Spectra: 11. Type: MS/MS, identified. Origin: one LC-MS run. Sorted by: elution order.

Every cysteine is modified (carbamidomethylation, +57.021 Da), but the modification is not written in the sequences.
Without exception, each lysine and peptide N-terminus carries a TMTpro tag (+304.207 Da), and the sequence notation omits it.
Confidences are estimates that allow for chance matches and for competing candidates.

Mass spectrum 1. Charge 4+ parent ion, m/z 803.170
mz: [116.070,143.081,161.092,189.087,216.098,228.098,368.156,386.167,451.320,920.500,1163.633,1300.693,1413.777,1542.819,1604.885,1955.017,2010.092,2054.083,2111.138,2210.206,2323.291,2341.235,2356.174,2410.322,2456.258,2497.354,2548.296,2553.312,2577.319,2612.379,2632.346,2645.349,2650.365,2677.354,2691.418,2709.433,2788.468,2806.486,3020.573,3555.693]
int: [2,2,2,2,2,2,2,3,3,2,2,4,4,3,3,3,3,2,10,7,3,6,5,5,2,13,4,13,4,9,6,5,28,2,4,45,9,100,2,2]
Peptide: STGGTPPDSSLVTYELHSRPEQDK
ID confidence: very likely, 90%
Elemental formula: C126[13C]14H223N33[15N]4O48
Explained intensity: 5%
Bond coverage: 6 of 23
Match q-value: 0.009
Order not fixed by the main ion series: S1-Y14, S18-R19, P20-D23
Explained peaks:
y1 451.320
y5 920.500
y7 1163.633
y8 1300.693
y9 1413.777
y10 1542.819

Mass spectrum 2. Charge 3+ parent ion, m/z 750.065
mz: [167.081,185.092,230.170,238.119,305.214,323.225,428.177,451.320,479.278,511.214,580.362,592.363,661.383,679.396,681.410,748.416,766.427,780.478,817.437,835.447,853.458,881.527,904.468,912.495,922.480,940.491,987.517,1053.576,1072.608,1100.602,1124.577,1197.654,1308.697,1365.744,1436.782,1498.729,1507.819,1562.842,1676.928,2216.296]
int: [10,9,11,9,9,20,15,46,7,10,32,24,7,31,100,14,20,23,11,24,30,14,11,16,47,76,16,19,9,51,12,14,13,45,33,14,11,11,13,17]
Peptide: SSLSSSSPSAGDTVTEK
ID confidence: near certain, 99%
Elemental formula: C81[13C]14H160N20[15N]4O37
Explained intensity: 66%
Bond coverage: 13 of 16
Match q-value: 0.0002
Order not fixed by the main ion series: S1-S2, P8-S9, G11-D12
Explained peaks:
int. SP-H2O 167.081
int. SP 185.092
tag ion 305.214
int. PSAGD 428.177
y1 451.320
b2 479.278
y2 580.362
b3 592.363
b4-H2O 661.383
b4 679.396
y3 681.410
b5-H2O 748.416
b5 766.427
y4 780.478
b6-H2O 835.447
b6 853.458
y5 881.527
a7 912.495
b7-H2O 922.480
b7 940.491
y7 1053.576
b9 1124.577
y10 1308.697

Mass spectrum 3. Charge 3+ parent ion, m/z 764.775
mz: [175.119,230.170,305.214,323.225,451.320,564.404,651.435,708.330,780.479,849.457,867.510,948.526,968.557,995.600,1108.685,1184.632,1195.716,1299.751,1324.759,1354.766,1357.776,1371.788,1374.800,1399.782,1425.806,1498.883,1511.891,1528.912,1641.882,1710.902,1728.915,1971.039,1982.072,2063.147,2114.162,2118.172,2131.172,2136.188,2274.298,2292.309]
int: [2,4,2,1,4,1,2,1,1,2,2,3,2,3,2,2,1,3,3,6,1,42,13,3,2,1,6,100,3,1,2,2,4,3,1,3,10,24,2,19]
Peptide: EKEISETSESLK
ID confidence: very likely, 90%
Elemental formula: C81[13C]21H173N17[15N]6O34
Explained intensity: 18%
Bond coverage: 9 of 11
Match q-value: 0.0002
Order not fixed by the main ion series: E1-E3
Explained peaks:
tag ion 305.214
y1 451.320
y2 564.404
y3 651.435
y4 780.479
y5 867.510
y6 968.557
b3 995.600
b4 1108.685
y8 1184.632
b5 1195.716
b6 1324.759
b7 1425.806
b9 1641.882
b10-H2O 1710.902
b10 1728.915
precursor 2292.309

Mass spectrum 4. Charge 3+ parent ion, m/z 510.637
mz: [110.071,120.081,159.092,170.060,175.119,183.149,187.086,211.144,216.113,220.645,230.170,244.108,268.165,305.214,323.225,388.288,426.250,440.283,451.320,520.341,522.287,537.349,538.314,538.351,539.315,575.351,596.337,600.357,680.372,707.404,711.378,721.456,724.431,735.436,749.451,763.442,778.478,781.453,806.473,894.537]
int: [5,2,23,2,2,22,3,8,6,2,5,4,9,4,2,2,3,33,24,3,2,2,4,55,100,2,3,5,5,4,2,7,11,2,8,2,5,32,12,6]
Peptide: YAPLGWSK
ID confidence: near certain, 99%
Elemental formula: C61[13C]14H114N12[15N]4O17
Explained intensity: 87%
Bond coverage: 6 of 7
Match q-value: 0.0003
Order not fixed by the main ion series: Y1-A2
Explained peaks:
immonium W 159.092
int. PL-CO 183.149
int. PL 211.144
int. GW-CO 216.113
int. GW 244.108
int. PLG 268.165
tag ion 305.214
a1 440.283
y1 451.320
y2-H2O 520.341
y2 538.351
b2 539.315
y3-NH3 707.404
a4 721.456
y3 724.431
b4 749.451
y4-H2O 763.442
a5 778.478
y4 781.453
b5 806.473
y5 894.537

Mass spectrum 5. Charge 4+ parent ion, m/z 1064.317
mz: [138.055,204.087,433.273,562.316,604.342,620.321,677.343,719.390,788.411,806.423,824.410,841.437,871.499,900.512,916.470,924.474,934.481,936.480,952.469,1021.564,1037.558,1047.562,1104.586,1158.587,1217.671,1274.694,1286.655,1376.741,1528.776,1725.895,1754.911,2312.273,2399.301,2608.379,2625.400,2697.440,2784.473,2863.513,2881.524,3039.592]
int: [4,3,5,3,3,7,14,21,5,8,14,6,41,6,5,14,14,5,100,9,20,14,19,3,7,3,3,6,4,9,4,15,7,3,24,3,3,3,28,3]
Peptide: EEGVSQLGLGTPSAPESPGKPVSGVQGNDPGISLTQR
ID confidence: very likely, 90%
Elemental formula: C170[13C]14H303N47[15N]4O63
Explained intensity: 33%
Bond coverage: 11 of 36
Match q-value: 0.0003
Order not fixed by the main ion series: E1-G3, T11-V22, S23-D29, P30-I32, S33-R37
Explained peaks:
y5 604.342
b3 620.321
b4 719.390
b5-H2O 788.411
b5 806.423
y8 871.499
int. PESPGK 900.512
b6-H2O 916.470
b6 934.481
b7 1047.562
b8 1104.586
b9 1217.671
b10 1274.694
y15 1528.776

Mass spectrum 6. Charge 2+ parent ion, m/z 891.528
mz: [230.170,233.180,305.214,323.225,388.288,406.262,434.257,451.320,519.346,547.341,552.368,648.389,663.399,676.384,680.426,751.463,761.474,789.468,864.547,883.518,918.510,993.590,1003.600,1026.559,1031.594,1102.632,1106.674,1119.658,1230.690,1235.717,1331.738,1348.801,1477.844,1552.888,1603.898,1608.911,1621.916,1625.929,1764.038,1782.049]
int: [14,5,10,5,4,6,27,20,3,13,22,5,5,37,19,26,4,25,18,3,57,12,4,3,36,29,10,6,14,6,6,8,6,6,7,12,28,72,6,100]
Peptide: ELELELAQTK
ID confidence: near certain, 99%
Elemental formula: C67[13C]14H138N14[15N]4O25
Explained intensity: 75%
Bond coverage: 9 of 9
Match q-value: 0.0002
Order not fixed by the main ion series: none
Explained peaks:
tag ion 305.214
a1 406.262
b1 434.257
y1 451.320
a2 519.346
b2 547.341
y2 552.368
a3 648.389
y3-NH3 663.399
b3 676.384
y3 680.426
y4 751.463
a4 761.474
b4 789.468
y5 864.547
b5 918.510
y6 993.590
a6 1003.600
b6 1031.594
b7 1102.632
y7 1106.674
b8 1230.690
y8 1235.717
b9 1331.738
y9 1348.801
precursor 1782.049

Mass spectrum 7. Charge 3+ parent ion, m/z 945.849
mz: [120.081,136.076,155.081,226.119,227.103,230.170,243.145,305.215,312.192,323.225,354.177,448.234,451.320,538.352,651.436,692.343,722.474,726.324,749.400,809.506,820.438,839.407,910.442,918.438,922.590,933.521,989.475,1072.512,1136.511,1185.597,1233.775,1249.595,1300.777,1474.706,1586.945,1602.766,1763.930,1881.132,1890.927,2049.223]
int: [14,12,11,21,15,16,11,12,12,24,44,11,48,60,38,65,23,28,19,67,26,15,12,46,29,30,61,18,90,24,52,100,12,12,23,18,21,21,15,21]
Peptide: EEEPEAM(ox)LPGAQPTLISAISK
ID confidence: near certain, 99%
Elemental formula: C112[13C]14H209N25[15N]4O41S
Explained intensity: 74%
Bond coverage: 13 of 20
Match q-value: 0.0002
Order not fixed by the main ion series: E1-E3, P4-E5, P9-A11, P13-L15
Explained peaks:
int. PG 155.081
int. QP 226.119
int. EP 227.103
tag ion 305.215
int. PTL 312.192
int. PGAQ 354.177
y1 451.320
y2 538.352
y3 651.436
b3 692.343
y4 722.474
y5 809.506
b5 918.438
y6 922.590
b6 989.475
b7-CH4SO 1072.512
b7 1136.511
b8-CH4SO 1185.597
y9 1233.775
b8 1249.595
b11 1474.706
y13 1586.945
b12 1602.766

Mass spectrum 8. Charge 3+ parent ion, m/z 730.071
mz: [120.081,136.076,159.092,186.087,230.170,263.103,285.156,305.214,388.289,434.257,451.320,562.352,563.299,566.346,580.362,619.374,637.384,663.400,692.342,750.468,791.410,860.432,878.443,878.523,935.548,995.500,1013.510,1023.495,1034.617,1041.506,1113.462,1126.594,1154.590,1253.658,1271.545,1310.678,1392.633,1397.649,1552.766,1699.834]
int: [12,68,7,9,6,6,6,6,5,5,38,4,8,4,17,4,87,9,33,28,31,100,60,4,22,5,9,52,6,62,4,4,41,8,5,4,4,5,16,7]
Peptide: EEEVSYLVGQLGEK
ID confidence: near certain, 99%
Elemental formula: C85[13C]14H160N18[15N]4O32
Explained intensity: 88%
Bond coverage: 13 of 13
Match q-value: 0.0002
Order not fixed by the main ion series: none
Explained peaks:
immonium Y 136.076
int. GQ 186.087
int. VGQ 285.156
tag ion 305.214
b1 434.257
y1 451.320
y2-H2O 562.352
b2 563.299
y2 580.362
y3-H2O 619.374
y3 637.384
b3 692.342
y4 750.468
b4 791.410
b5-H2O 860.432
b5 878.443
y5 878.523
y6 935.548
a6 1013.510
b6-H2O 1023.495
y7 1034.617
b6 1041.506
a7 1126.594
b7 1154.590
b8 1253.658
b9 1310.678

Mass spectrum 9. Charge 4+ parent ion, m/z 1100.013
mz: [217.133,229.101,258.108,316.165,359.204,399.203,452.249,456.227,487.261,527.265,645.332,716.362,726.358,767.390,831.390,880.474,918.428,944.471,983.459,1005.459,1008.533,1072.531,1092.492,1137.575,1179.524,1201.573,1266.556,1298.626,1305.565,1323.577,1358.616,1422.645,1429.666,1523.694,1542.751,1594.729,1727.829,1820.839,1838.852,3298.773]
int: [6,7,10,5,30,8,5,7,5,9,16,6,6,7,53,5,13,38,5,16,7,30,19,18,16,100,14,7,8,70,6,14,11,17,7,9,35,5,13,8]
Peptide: M(ox)YTDIQEPMLNAAQEQFGGNPFATVGSSSSSGEGTQPSR
ID confidence: near certain, 98%
Elemental formula: C179[13C]7H287N49[15N]2O68S2
Explained intensity: 94%
Bond coverage: 23 of 38
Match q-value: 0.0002
Order not fixed by the main ion series: Y2-T3, N11-A12, A13-N20, P21-F22, S31-E33, G34-T35, P37-R39
Explained peaks:
int. PM 229.101
int. QE 258.108
int. PFA 316.165
y3 359.204
b1 452.249
int. PMLN 456.227
y4 487.261
int. PMLNA 527.265
y6 645.332
b3 716.362
b4-CH4SO 767.390
b4 831.390
b5-CH4SO 880.474
y9 918.428
b5 944.471
y10 1005.459
b6-CH4SO 1008.533
b6 1072.531
y11 1092.492
b7-CH4SO 1137.575
y12 1179.524
b7 1201.573
y13 1266.556
b8 1298.626
y14-H2O 1305.565
y14 1323.577
y15 1422.645
b9 1429.666
y16 1523.694
b10 1542.751
y17 1594.729
b12 1727.829
y19-H2O 1820.839
y19 1838.852

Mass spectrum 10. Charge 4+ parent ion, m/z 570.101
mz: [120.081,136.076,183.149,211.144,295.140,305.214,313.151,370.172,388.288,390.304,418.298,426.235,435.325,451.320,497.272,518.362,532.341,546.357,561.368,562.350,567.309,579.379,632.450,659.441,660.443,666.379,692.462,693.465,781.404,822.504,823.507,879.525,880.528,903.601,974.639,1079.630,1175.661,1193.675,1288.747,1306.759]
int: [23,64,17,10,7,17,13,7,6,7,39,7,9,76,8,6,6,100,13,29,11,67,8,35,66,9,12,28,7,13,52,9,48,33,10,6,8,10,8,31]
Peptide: LQLYGPTNIAPIIQK
ID confidence: near certain, 99%
Elemental formula: C94[13C]14H179N21[15N]4O27
Explained intensity: 59%
Bond coverage: 8 of 14
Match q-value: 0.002
Order not fixed by the main ion series: P6-I12
Explained peaks:
immonium Y 136.076
int. PI-CO 183.149
int. PI 211.144
int. PTN-H2O 295.140
tag ion 305.214
int. PTN 313.151
int. GPTN 370.172
a1 390.304
b1 418.298
int. PTNI 426.235
y1 451.320
int. PTNIA 497.272
a2 518.362
b2 546.357
y2-H2O 561.368
y2-NH3 562.350
y2 579.379
b3 659.441
y3 692.462
b4 822.504
b5 879.525

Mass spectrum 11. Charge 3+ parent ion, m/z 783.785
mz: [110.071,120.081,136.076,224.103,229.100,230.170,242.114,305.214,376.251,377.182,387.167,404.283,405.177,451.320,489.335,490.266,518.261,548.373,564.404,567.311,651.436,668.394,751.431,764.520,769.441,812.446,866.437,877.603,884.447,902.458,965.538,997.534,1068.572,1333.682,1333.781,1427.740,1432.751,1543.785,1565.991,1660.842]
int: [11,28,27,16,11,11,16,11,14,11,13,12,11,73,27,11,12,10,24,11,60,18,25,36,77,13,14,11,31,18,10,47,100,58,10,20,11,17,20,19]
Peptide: VTYTPMAPGSYLISIK
ID confidence: near certain, 99%
Elemental formula: C97[13C]14H179N19[15N]4O29S
Explained intensity: 60%
Bond coverage: 10 of 15
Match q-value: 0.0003
Order not fixed by the main ion series: T2-Y3, P5-M6, P8-Y11
Explained peaks:
immonium Y 136.076
int. PGS-H2O 224.103
int. PM 229.100
int. PGS 242.114
tag ion 305.214
b1 404.283
int. PGSY 405.177
y1 451.320
int. PGSYL 518.261
y2 564.404
y3 651.436
b3 668.394
b4-H2O 751.431
y4 764.520
b4 769.441
y5 877.603
b6 997.534
b7 1068.572

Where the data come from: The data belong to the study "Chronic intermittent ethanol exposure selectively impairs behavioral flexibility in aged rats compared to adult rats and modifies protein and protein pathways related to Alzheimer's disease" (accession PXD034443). The sample comes from Rattus norvegicus. Conditions of this sample: material: hippocampus; time: young adult (8 weeks old at start); tmt mix: ethanol gavage and water gavage rats; fraction: 21. Peptides were generated by digestion with trypsin. Mass spectrometer: Q Exactive HF.